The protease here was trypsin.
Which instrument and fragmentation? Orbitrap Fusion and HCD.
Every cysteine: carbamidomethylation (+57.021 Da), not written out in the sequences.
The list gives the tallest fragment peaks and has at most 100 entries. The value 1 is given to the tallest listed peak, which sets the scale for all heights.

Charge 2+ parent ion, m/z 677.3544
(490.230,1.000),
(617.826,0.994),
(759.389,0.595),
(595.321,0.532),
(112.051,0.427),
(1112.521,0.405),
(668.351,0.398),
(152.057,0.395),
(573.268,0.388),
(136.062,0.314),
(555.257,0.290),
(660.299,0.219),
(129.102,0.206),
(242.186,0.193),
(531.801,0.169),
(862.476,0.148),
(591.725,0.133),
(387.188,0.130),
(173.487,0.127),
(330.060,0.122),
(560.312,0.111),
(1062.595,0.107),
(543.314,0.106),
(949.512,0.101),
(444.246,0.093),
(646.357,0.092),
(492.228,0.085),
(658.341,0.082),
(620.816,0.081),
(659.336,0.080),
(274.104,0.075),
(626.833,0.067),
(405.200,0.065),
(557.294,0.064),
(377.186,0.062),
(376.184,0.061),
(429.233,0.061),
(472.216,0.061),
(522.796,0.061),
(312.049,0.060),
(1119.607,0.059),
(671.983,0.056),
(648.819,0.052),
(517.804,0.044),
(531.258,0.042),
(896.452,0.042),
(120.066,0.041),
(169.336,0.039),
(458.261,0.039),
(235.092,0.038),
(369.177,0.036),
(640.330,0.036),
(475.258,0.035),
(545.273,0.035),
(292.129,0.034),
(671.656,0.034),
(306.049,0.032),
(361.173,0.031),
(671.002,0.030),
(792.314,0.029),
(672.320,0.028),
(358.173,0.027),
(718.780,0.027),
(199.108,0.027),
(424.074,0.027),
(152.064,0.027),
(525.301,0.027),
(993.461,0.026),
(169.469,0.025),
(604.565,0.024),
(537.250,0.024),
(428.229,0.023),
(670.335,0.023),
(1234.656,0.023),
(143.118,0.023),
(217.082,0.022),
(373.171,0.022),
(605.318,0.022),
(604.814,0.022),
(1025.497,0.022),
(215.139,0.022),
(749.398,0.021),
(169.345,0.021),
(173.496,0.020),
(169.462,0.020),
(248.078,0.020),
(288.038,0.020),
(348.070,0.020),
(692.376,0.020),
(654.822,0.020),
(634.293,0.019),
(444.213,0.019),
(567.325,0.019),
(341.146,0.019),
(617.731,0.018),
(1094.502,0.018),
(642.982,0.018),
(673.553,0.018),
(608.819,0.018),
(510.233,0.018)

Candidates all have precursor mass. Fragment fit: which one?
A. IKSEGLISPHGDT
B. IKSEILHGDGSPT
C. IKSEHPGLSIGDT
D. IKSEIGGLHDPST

Answer: C, IKSEHPGLSIGDT.

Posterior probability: 99%
Assignments: 120.07: y1, 217.08: y2-H2O, 235.09: y2, 242.19: b2, 274.10: y3-H2O, 373.17: internal-SIGD, 387.19: y4-H2O, 405.20: y4, 458.26: b4, 475.26: b9²⁺, 492.23: y5, 522.80: b10-H2O²⁺, 525.30: internal-PGLSIG, 531.80: b10²⁺, 560.31: b11²⁺, 567.33: a5, 595.32: b5, 605.32: y6, 608.82: b12-H2O²⁺, 617.83: b12²⁺, 620.82: y12²⁺, 668.35: prec-H2O²⁺, 692.38: b6, 749.40: b7, 759.39: y8, 862.48: b8, 896.45: y9, 949.51: b9, 1025.50: y10, 1062.60: b10, 1094.50: y11-H2O, 1112.52: y11, 1119.61: b11, 1234.66: b12